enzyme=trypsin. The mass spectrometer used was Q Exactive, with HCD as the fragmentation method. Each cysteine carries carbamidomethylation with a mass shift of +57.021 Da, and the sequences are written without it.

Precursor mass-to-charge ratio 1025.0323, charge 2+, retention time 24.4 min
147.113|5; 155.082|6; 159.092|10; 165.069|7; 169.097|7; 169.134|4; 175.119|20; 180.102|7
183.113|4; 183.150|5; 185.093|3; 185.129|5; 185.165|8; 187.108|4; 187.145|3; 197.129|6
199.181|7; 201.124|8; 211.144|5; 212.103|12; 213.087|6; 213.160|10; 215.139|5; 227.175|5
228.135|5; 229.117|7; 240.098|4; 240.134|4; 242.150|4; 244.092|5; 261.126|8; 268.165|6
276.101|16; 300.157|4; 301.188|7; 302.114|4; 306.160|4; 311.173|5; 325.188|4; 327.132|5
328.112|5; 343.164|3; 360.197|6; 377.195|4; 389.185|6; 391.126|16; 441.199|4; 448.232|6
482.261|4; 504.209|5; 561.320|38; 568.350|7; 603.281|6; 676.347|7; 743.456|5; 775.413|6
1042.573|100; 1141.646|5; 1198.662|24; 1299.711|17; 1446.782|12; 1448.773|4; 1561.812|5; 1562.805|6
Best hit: VLM[Oxidation]QDFTGVPAVVDLAAMR (confidence 99%)
Mods: oxidation on M3
Monoisotopic mass: 2048.0435 Da
Bonds covered: 15 of 18
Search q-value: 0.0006
Neutral mass: 2048.050 Da
Peak labels:
1042.573,y10
561.320,y5
1198.662,y12
175.119,y1
1299.711,y13
391.126,internal M[Oxidation]QD
276.101,internal M[Oxidation]Q
1446.782,y14
213.160,b2
201.124,internal DL-CO
261.126,internal LM[Oxidation]
185.165,a2
169.097,internal PA
676.347,y6
229.117,internal DL
775.413,y7
197.129,internal VP
389.185,internal LM[Oxidation]Q
448.232,y4
360.197,b3
603.281,b5
268.165,internal VPA
1562.805,y15 isotope
1561.812,y15
185.129,internal LA
244.092,internal QD
1141.646,y11
325.188,internal GVPA
169.134,internal VP-CO
377.195,y3
300.157,internal DLA
482.261,internal PAVVD
306.160,y2